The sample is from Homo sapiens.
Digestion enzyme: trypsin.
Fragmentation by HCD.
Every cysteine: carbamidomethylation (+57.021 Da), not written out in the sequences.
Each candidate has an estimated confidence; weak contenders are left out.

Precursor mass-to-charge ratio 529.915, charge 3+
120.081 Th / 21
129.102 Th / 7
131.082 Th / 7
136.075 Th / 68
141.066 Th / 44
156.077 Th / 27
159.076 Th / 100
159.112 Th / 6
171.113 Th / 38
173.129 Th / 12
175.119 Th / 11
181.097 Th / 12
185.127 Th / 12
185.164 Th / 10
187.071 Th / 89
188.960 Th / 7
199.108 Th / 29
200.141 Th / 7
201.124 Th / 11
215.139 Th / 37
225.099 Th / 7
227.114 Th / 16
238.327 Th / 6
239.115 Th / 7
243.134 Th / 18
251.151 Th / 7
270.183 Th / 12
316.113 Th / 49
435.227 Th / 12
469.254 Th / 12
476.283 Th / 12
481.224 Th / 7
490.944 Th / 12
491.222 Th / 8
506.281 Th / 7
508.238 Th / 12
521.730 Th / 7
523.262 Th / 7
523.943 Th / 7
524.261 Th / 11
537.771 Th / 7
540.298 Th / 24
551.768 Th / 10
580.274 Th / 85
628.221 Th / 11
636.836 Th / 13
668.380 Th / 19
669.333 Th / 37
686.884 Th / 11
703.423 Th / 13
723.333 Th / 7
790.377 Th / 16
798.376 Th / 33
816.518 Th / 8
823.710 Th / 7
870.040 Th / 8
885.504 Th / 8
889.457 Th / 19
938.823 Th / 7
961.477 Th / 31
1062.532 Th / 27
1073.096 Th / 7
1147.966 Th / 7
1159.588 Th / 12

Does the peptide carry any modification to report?
Yes. On the peptide: a diglycine remnant of ubiquitin on K11.

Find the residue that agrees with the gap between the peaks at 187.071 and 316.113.
The peaks are 129.042 apart, matching glutamate (E) with residue mass 129.043.

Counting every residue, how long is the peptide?
The peptide is 13 residues long.

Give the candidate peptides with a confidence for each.
GEELPTYEEAK[GG]AH
Reliability: high, 99%
Competing matches: none

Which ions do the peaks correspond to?
156.077 y1
227.114 y2
469.254 y3
540.298 y4
669.333 y5
798.376 y6
481.224 y7++
580.274 y9++
187.071 b2
316.113 b3
523.262 y4-NH3
508.238 b5-H2O
159.076 a2
171.113 internal PT-CO
181.097 internal PT-H2O
199.108 internal PT
215.139 internal EL-CO
243.134 internal EL
491.222 internal PTYE
136.075 Y immonium

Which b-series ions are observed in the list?
b2 and b3.

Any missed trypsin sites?
It has none.